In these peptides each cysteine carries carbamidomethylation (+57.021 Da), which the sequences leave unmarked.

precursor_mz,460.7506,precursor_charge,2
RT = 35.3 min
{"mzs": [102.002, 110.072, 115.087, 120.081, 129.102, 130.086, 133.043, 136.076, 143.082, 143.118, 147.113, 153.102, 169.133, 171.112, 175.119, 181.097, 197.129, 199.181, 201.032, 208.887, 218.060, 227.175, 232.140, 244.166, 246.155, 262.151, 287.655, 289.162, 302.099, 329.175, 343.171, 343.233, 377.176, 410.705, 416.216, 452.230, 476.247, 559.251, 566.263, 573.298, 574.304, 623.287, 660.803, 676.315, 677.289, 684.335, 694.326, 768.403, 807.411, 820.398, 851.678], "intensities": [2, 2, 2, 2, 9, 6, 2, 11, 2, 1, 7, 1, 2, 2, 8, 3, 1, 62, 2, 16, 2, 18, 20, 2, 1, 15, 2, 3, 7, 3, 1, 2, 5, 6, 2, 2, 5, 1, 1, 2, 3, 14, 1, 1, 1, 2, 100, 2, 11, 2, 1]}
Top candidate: IIAGNYGGR
Assignment confidence: 0.99
Could also be: none
Formula: C40H65N13O12; Explained intensity: 65%; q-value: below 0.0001; Protein: 16S rRNA (Guanine(966)-N(2))-methyltransferase RsmD (BSQ49_07320, A0A3Q8CKG5); Position in protein: 3-11; Organism: Liquorilactobacillus hordei; Neutral mass: 919.487 Da; Order not fixed by the main ion series: N5-Y6
Fragment matches: y7 at 694.326; a2 at 199.181; y2 at 232.140; b2 at 227.175; y6 at 623.287; Y immonium at 136.076; y8 at 807.411; y1 at 175.119; y3 at 289.162; y5 at 566.263

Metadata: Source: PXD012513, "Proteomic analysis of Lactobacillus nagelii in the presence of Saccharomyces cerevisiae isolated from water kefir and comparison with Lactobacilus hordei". Cultures TCA-precipitated, acetone washed, urea lysis with glass-bead disruption, DTT reduction, chloroacetamide alkylation, trypsin digestion, C18 desalting; nanoLC C18 120 min gradient on Q Exactive HF, data-dependent HCD, label-free. Sample conditions: organism: Liquorilactobacillus hordei; strain: TMW 1.1822; material: whole culture cells; treatment: none (single culture); time: 10 hour; medium: water kefir medium. Enzyme used for proteolysis: trypsin. Instrument: Q Exactive HF; fragmentation: HCD.